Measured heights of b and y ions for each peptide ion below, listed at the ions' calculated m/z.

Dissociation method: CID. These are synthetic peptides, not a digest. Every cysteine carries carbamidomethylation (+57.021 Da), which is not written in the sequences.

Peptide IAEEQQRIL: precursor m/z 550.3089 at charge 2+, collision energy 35
185.128 9 b2+
245.186 8 y2+
314.171 6 b3+
329.206 1 y5++
393.727 1 y6++
401.287 22 y3+
428.220 54 b7++
443.214 8 b4+
458.248 14 y7++
484.762 100 b8++
493.767 12 y8++
529.346 20 y4+
571.272 6 b5+
657.404 19 y5+
699.331 7 b6+
786.447 17 y6+
855.432 27 b7+
915.489 24 y7+
968.516 4 b8+
986.527 6 y8+

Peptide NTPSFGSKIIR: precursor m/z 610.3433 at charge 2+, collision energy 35
175.119 1 y1+
216.098 2 b2+
288.203 1 y2+
313.151 1 b3+
337.221 1 y6++
400.183 1 b4+
401.287 1 y3+
410.203 1 b8++
410.756 2 y7++
454.272 2 y8++
466.745 1 b9++
502.798 100 y9++
523.287 1 b10++
529.382 1 y4+
547.251 1 b5+
553.322 4 y10++
604.273 1 b6+
616.414 1 y5+
673.436 4 y6+
691.305 1 b7+
819.400 1 b8+
820.504 3 y7+
907.536 2 y8+
932.484 1 b9+
1004.589 16 y9+
1045.568 1 b10+
1105.636 1 y10+

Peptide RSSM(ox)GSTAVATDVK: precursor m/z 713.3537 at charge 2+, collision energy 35
244.140 1 b2+
246.181 28 y2+
331.172 1 b3+
352.203 1 y7++
361.208 5 y3+
362.158 1 b7++
397.677 3 b8++
446.243 1 y9++
447.211 10 b9++
462.256 10 y4+
474.753 1 y10++
478.208 2 b4+
482.729 8 b10++
533.253 19 b11++
533.293 19 y5+
535.229 2 b5+
548.271 1 y11++
590.767 7 b12++
622.261 3 b6+
632.361 7 y6+
635.303 1 y13++
640.301 4 b13++
703.398 8 y7+
723.309 2 b7+
794.346 19 b8+
804.446 2 y8+
891.478 1 y9+
893.415 39 b9+
948.500 2 y10+
964.452 19 b10+
1065.499 9 b11+
1095.535 1 y11+
1180.526 100 b12+
1182.567 3 y12+
1269.599 1 y13+
1279.595 29 b13+

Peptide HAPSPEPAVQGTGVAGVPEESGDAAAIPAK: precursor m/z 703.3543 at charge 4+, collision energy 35
209.103 1 b2+
218.150 1 y2+
250.166 1 y5++
285.684 1 y6++
306.156 1 b3+
310.145 1 b6++
315.203 56 y3+
321.203 1 y7++
393.188 1 b4+
394.190 1 b8++
407.227 1 y9++
428.287 29 y4+
443.725 6 b9++
450.743 3 y10++
490.241 1 b5+
499.324 19 y5+
507.754 3 b10++
515.264 3 y11++
536.265 2 b11++
570.361 18 y6+
579.786 2 y12++
586.788 7 b12++
615.299 10 b13++
619.283 14 b6+
628.312 40 y13++
641.398 10 y7+
664.833 8 b14++
677.846 3 y14++
706.357 1 y15++
716.336 3 b7+
728.863 5 b16++
741.875 25 y16++
756.425 10 y8+
778.397 92 b17++
787.373 2 b8+
791.410 9 y17++
813.446 14 y9+
826.923 100 b18++
870.444 18 y19++
886.442 2 b9+
891.444 4 b19++
898.955 4 y20++
900.479 7 y10+
955.966 6 b20++
962.984 2 y21++
999.482 2 b21++
1012.518 1 y22++
1014.500 2 b10+
1029.521 3 y11+
1048.037 1 y23++
1071.522 5 b11+
1085.506 6 b23++
1096.563 1 y24++
1121.025 1 b24++
1158.564 1 y12+
1172.569 2 b12+
1192.062 28 b26++
1209.611 1 y26++
1229.591 1 b13+
1255.616 3 y13+
1328.659 1 b14+
1411.706 1 y15+
1482.743 1 y16+
1555.786 1 b17+

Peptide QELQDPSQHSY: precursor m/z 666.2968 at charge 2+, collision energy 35
258.108 4 b2+
269.113 2 y2+
311.135 1 y5++
359.661 1 y6++
371.193 9 b3+
406.172 7 y3+
417.175 1 y7++
481.204 11 y8++
499.251 4 b4+
532.244 2 b9++
534.231 2 y4+
537.746 12 y9++
575.760 5 b10++
602.267 1 y10++
614.278 21 b5+
621.263 5 y5+
711.331 1 b6+
718.315 100 y6+
798.363 1 b7+
833.342 49 y7+
926.421 2 b8+
961.401 8 y8+
1063.480 1 b9+
1074.485 11 y9+
1150.512 1 b10+
1203.528 1 y10+

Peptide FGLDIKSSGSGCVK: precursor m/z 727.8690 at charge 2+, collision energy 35
205.097 1 b2+
246.181 1 y2+
318.181 2 b3+
381.213 1 b7++
391.179 1 y8++
406.212 1 y3+
433.208 19 b4+
453.240 1 b9++
455.227 4 y9++
463.233 3 y4+
496.756 1 b10++
511.769 4 y10++
525.267 2 b11++
546.292 11 b5+
550.265 3 y5+
569.282 9 y11++
605.282 3 b12++
607.287 8 y6+
625.824 8 y12++
654.335 9 y13++
674.387 18 b6+
694.319 11 y7+
761.419 3 b7+
781.351 100 y8+
848.451 2 b8+
905.473 4 b9+
909.446 37 y9+
992.505 6 b10+
1022.530 22 y10+
1049.526 1 b11+
1137.557 6 y11+
1209.557 3 b12+
1250.641 1 y12+
1307.662 2 y13+
1308.625 6 b13+

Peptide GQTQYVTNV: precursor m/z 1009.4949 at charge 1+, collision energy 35
287.135 1 b3+
333.177 3 y3+
415.194 4 b4+
432.245 4 y4+
578.257 36 b5+
595.309 26 y5+
677.325 100 b6+
723.367 13 y6+
778.373 50 b7+
824.415 23 y7+
892.416 56 b8+
952.473 1 y8+

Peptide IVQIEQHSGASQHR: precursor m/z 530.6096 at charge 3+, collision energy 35
156.593 1 y2++
175.119 1 y1+
213.160 13 b2+
220.622 1 y3++
264.138 1 y4++
312.178 1 y2+
328.167 1 y6++
341.218 11 b3+
371.683 2 y7++
424.735 1 b7++
440.213 4 y8++
440.236 4 y3+
454.302 51 b4+
468.251 1 b8++
496.762 2 b9++
504.242 6 y9++
527.268 1 y4+
532.280 1 b10++
568.763 11 y10++
583.345 2 b5+
598.306 1 y5+
625.305 36 y11++
639.826 4 b12++
655.327 2 y6+
689.335 100 y12++
708.355 2 b13++
711.404 1 b6+
738.869 19 y13++
742.359 2 y7+
848.462 1 b7+
879.418 1 y8+
935.495 1 b8+
992.516 1 b9+
1007.477 1 y9+
1063.553 1 b10+
1136.519 1 y10+
1278.644 1 b12+

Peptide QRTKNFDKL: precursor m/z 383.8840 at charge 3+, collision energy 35
132.102 16 y1+
143.087 1 b2++
188.116 1 y3++
257.658 10 b4++
260.197 20 y2+
285.167 9 b2+
314.680 7 b5++
318.671 16 y5++
375.224 27 y3+
386.215 1 b3+
388.214 2 b6++
433.243 5 y7++
445.728 48 b7++
509.775 100 b8++
514.310 46 b4+
522.292 39 y4+
628.353 2 b5+
636.335 20 y5+
775.421 2 b6+
865.478 1 y7+
890.448 8 b7+

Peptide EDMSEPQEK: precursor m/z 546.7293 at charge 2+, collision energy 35
245.077 3 b2+
251.137 1 y4++
276.155 2 y2+
359.174 2 y6++
376.117 2 b3+
404.214 1 y3+
424.695 6 y7++
463.149 1 b4+
501.267 100 y4+
592.192 5 b5+
630.309 19 y5+
689.245 1 b6+
717.341 18 y6+
817.303 1 b7+
848.382 6 y7+
946.346 2 b8+
963.409 1 y8+

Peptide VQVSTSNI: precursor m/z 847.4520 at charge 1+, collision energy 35
246.145 1 y2+
327.203 12 b3+
333.177 7 y3+
414.235 18 b4+
434.225 19 y4+
515.282 21 b5+
521.257 62 y5+
602.314 41 b6+
620.325 100 y6+
716.357 56 b7+
748.384 5 y7+

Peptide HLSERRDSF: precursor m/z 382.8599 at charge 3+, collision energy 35
126.079 2 b2++
166.086 11 y1+
251.150 17 b2+
253.118 9 y2+
262.627 1 y4++
312.167 1 b5++
338.182 2 b3+
340.677 28 y5++
368.145 4 y3+
390.217 3 b6++
405.199 3 y6++
447.731 29 b7++
448.715 48 y7++
467.225 24 b4+
505.257 100 y8++
623.326 1 b5+
680.347 1 y5+

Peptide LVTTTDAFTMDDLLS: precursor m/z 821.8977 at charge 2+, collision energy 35
314.207 3 b3+
332.218 2 y3+
415.255 54 b4+
447.245 6 y4+
516.303 14 b5+
562.272 34 y5+
631.330 6 b6+
693.312 10 y6+
702.367 11 b7+
794.360 100 y7+
849.435 4 b8+
941.428 3 y8+
950.483 3 b9+
1012.466 4 y9+
1081.523 3 b10+
1127.493 1 y10+
1196.550 27 b11+
1228.540 2 y11+
1311.577 5 b12+
1329.588 1 y12+
1424.661 15 b13+
1430.635 2 y13+
1537.745 1 b14+

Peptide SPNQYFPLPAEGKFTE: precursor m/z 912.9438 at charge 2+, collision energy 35
299.135 1 b3+
396.177 1 y3+
427.194 6 b4+
496.258 1 y9++
524.271 2 y4+
544.785 1 y10++
581.293 14 y5+
590.257 12 b5+
618.319 1 y11++
710.336 8 y6+
715.359 1 b13++
737.325 21 b6+
763.880 3 y13++
781.373 5 y7+
788.893 12 b14++
820.901 9 y14++
834.378 2 b7+
839.417 14 b15++
869.428 4 y15++
878.425 89 y8+
947.462 28 b8+
991.509 5 y9+
1044.515 2 b9+
1088.562 100 y10+
1115.552 7 b10+
1235.631 50 y11+
1244.595 13 b11+
1301.616 3 b12+
1398.694 15 y12+
1429.711 5 b13+
1526.753 3 y13+
1576.779 2 b14+
1640.796 2 y14+
1677.827 1 b15+